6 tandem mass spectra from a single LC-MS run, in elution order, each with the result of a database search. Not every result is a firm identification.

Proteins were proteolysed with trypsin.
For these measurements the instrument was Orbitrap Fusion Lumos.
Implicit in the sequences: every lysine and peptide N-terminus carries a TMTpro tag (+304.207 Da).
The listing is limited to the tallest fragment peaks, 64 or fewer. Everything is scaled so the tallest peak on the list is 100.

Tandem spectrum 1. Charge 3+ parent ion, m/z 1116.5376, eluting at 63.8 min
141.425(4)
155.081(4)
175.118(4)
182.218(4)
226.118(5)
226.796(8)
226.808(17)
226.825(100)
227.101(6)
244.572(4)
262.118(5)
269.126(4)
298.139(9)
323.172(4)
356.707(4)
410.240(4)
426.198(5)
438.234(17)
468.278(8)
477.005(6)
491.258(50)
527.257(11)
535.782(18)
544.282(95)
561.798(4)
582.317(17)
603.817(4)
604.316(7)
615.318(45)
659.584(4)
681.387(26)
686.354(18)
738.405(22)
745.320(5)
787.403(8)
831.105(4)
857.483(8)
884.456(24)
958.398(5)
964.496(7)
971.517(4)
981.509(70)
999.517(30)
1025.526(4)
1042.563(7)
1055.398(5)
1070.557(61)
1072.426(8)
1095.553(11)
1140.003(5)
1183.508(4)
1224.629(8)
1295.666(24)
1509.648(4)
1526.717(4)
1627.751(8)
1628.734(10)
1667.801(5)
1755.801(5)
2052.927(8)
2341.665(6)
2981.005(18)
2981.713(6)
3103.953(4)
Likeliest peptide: YNVGFNAPGAPEAGATN(-17.03)GYNNPPTAAPGNTR
Chance of being right: 35%
Also possible: YNVGFNAPGAPEAGATNGYN(-17.03)NPPTAAPGNTR (35%); something unlisted (30%)
Matched peaks (best match): 155.08 [internal PG], 175.12 [y1], 226.12 [internal APG], 227.10 [internal PE], 262.12 [internal FN], 269.13 [internal PGN], 298.14 [internal APE], 323.17 [internal PGAP], 426.20 [internal PEAGA], 438.23 [internal PPTAA], 468.28 [b1], 491.26 [y10++], 527.26 [y5-NH3], 544.28 [y5], 582.32 [b2], 615.32 [y6], 681.39 [b3], 686.35 [y7], 738.41 [b4], 787.40 [y8], 884.46 [y9], 971.52 [a6], 981.51 [y10], 999.52 [b6], 1042.56 [a7], 1070.56 [b7], 1095.55 [y11], 1224.63 [b9], 1295.67 [b10], 1627.75 [y16], 1755.80 [y18], 2052.93 [y21]

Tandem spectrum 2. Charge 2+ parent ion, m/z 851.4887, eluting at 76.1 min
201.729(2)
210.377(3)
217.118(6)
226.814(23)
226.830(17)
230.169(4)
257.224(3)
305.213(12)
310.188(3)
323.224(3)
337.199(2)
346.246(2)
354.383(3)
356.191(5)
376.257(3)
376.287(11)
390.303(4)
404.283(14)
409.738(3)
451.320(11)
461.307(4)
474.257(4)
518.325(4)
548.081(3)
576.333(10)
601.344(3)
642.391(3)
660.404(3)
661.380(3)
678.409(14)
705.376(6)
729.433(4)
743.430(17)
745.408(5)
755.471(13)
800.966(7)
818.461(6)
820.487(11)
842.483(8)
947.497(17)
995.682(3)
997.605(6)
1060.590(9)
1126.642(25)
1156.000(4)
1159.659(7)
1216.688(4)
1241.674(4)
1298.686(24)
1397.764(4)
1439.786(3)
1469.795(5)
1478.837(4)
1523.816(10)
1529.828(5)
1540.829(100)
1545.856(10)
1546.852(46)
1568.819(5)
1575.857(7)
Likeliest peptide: VGDEIEIVGIRPT
Chance of being right: 99%
Also possible: none found
Molecular formula: C69[13C]7H129N17[15N]2O24
Calculated mass: 1700.9633 Da
Share of listed intensity explained: 37%
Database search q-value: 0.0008
Source protein: Elongation factor Tu (tuf, Q6MJ00)
Termini: one end was not made by the enzyme
Matched peaks: 217.12 [y2], 305.21 [cleaved tag], 356.19 [y3-NH3], 376.29 [a1], 404.28 [b1], 461.31 [b2], 576.33 [b3], 642.39 [y6], 705.38 [b4], 743.43 [b11++], 755.47 [y7], 818.46 [b5], 842.48 [precursor-H2O++], 947.50 [b6], 997.61 [y9], 1060.59 [b7], 1126.64 [y10], 1159.66 [b8], 1216.69 [b9], 1241.67 [y11], 1298.69 [y12]

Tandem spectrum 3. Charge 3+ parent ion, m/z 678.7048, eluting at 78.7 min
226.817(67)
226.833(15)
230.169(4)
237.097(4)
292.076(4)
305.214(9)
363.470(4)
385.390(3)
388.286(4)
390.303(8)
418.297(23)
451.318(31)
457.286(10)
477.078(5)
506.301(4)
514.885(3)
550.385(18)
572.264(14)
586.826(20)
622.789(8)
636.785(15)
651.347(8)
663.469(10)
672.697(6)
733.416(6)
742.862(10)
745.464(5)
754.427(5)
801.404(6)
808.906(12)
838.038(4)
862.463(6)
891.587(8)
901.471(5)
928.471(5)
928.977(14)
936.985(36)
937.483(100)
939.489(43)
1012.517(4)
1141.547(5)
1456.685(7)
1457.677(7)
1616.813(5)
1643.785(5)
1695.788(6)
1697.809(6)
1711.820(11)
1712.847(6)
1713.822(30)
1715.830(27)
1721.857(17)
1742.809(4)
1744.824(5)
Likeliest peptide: IWEEGSDEVLVK plus a sodium ion in place of a proton (+21.982 Da), site not determined
Chance of being right: 90%
Also possible: none found
Matched peaks: 305.21 [cleaved tag], 390.30 [a1], 418.30 [b1], 451.32 [y1], 550.39 [y2], 586.83 [y8++], 651.35 [y9++], 663.47 [y3], 672.70 [precursor-H2O+++], 733.42 [b3], 808.91 [y11++], 862.46 [b4], 891.59 [y5], 901.47 [b5-H2O], 1616.81 [y11]

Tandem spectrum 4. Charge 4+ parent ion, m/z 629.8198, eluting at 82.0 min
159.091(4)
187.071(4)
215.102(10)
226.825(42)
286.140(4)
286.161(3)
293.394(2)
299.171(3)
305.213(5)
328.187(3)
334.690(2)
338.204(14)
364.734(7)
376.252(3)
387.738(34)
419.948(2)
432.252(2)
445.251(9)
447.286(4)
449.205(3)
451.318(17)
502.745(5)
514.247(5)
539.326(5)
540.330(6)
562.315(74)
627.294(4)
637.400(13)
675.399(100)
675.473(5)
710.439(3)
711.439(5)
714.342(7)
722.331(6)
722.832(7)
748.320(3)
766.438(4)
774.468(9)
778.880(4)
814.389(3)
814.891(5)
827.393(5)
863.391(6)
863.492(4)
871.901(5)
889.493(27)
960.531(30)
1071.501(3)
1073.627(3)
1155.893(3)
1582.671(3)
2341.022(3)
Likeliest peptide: AADLVDALGQENNPEWK + a calcium ion in place of two protons (+37.947 Da) (site open)
Chance of being right: 90%
Also possible: none found
Matched peaks: 159.09 [immonium W], 187.07 [internal AD], 215.10 [internal VD], 286.14 [internal VDA], 299.17 [internal LGQ], 305.21 [cleaved tag], 328.19 [internal DLV], 376.25 [b1], 432.25 [y4++], 447.29 [b2], 451.32 [y1], 562.32 [b3], 637.40 [y2], 675.40 [b4], 722.33 [y9++], 722.83 [y9++ iso1], 766.44 [y3], 774.47 [b5], 778.88 [y10++], 814.39 [y11++], 814.89 [y11++ iso1], 863.39 [y12-NH3++], 863.49 [y4], 871.90 [y12++], 889.49 [b6], 960.53 [b7], 1073.63 [b8]

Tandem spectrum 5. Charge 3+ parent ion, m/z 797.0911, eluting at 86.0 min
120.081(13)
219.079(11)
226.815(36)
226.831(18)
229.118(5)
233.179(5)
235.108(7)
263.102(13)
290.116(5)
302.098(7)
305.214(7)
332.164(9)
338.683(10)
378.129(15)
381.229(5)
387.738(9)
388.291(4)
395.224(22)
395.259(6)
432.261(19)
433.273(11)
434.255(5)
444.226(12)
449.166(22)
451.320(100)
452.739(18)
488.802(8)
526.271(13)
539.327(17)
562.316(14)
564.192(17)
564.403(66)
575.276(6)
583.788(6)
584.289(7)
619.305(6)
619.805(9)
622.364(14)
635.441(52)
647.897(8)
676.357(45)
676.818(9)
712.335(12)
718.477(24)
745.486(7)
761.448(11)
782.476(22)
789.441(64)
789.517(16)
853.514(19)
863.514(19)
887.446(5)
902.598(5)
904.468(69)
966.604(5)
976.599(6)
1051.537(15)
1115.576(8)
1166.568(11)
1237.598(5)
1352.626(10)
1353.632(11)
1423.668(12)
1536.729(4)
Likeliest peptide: QQ(+0.98)NIDFDADALAM(+15.99)ALK
Chance of being right: 85%
Also possible: Q(+0.98)QNIDFDADALAM(+15.99)ALK (10%)
Molecular formula: C92[13C]14H171N21[15N]4O34S
Calculated mass: 2388.2492 Da
Share of listed intensity explained: 67%
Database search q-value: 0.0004
Source protein: Peptidyl-prolyl cis-trans isomerase (fkpA, Q6MK44)
Matched peaks (best match): 120.08 [immonium F], 219.08 [internal AM(+15.99)], 229.12 [internal ID], 235.11 [internal DF-CO], 263.10 [internal DF], 290.12 [internal AM(+15.99)A], 302.10 [internal DAD], 305.21 [cleaved tag], 332.16 [internal LAM(+15.99)], 378.13 [internal DFD], 433.27 [b1], 449.17 [internal DFDA], 451.32 [y1], 562.32 [b2], 564.40 [y2], 635.44 [y3], 676.36 [b3], 718.48 [y4-CH4SO], 761.45 [a4], 782.48 [y4], 789.44 [b4], 789.52 [y5-CH4SO], 853.51 [y5], 887.45 [b5-NH3], 902.60 [y6-CH4SO], 904.47 [b5], 966.60 [y6], 1051.54 [b6], 1166.57 [b7], 1237.60 [b8], 1352.63 [b9], 1353.63 [b9 iso1], 1423.67 [b10]

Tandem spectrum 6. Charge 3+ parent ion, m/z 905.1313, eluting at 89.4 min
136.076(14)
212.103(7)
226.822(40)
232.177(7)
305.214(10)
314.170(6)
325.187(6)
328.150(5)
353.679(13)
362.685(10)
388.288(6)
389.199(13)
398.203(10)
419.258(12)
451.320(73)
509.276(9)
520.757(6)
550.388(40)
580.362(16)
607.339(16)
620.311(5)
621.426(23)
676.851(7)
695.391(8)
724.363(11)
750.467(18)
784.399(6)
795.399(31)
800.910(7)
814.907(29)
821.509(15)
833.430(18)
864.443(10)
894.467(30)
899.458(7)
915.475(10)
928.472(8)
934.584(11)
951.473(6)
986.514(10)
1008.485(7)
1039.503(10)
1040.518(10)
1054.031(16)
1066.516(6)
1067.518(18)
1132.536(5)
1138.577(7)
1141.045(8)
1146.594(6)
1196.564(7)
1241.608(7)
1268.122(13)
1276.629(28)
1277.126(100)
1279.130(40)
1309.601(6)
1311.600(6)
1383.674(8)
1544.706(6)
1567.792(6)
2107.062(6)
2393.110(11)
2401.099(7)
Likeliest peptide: NTSPEIAEAIFEVAGYDEK plus a sodium ion in place of a proton (+21.982 Da), site not determined
Chance of being right: 90%
Also possible: none found
Matched peaks: 136.08 [immonium Y], 305.21 [cleaved tag], 314.17 [internal EIA], 419.26 [b1], 451.32 [y1], 580.36 [y2], 607.34 [b3], 695.39 [y3], 784.40 [y11++], 833.43 [b5], 899.46 [precursor-NH3+++], 915.48 [y5], 986.51 [y6], 1054.03 [y16++], 1146.59 [b8], 1383.67 [y9], 1567.79 [y11], 2107.06 [y16]